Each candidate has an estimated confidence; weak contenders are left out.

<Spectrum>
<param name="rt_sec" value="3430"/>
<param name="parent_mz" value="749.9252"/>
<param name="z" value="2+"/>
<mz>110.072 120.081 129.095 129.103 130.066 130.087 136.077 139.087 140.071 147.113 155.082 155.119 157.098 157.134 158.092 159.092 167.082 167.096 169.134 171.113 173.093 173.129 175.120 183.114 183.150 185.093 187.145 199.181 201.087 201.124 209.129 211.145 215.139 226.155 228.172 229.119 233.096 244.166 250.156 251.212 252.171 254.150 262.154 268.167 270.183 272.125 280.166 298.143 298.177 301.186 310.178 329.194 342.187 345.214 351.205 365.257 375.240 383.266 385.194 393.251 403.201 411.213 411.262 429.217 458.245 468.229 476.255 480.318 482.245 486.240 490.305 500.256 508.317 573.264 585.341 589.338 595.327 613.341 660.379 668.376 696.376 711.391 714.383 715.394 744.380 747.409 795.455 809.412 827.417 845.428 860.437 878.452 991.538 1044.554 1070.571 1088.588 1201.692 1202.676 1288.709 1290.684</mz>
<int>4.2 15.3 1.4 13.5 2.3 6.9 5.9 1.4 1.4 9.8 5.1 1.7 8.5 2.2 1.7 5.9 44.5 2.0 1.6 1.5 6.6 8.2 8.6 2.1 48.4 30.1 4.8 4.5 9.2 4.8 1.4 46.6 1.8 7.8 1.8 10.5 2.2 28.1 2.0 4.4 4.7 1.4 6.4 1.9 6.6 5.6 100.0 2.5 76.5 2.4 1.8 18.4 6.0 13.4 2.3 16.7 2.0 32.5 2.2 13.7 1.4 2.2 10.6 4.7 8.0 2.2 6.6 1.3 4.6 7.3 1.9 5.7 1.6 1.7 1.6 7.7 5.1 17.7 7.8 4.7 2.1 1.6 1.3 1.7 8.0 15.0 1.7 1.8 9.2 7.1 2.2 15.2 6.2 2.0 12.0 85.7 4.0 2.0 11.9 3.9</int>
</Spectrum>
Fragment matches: y1 (147.113), y2 (244.166), y3 (345.214), y4 (476.255), y5 (589.338), y6 (660.379), y7 (747.409), y8 (878.452), y9 (991.538), y10 (1088.588), y12 (1288.709), b2 (211.145), b3 (298.177), b4 (411.262), b5 (508.317), y1-18 (129.103), y1-17 (130.087), y2-18 (226.155), y4-18 (458.245), y8-18 (860.437), y10-18 (1070.571), b3-18 (280.166), b4-18 (393.251), b5-18 (490.305), a2 (183.150), a3 (270.183), a4 (383.266), a5 (480.318), int. PS-28 (157.098), int. PS-18 (167.082), int. SL-28 (173.129), int. SL-18 (183.114), int. PS (185.093), int. SL (201.124), int. MT (233.096), int. PLM (342.187), int. LMSA (403.201), int. PLMS (429.217), int. PLMSA (500.256), int. PLMSAL (613.341)
Possible identities: {"LPSLPLMSALMTPK": "very high"}
PTMs: none | Chemical formula: C68H119N15O18S2 | Calculated mass: 1497.8299 Da | Error: +4.0 ppm | Intensity explained: 74% | Bonds covered: 12 of 13 | Source protein: DNA-(apurinic or apyrimidinic site) endonuclease 2 (APEX2, Q9UBZ4) | Protein positions: 412-425 | Protein's organism: Homo sapiens

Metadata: The sample originates from Homo sapiens. Ion dissociation was performed by HCD.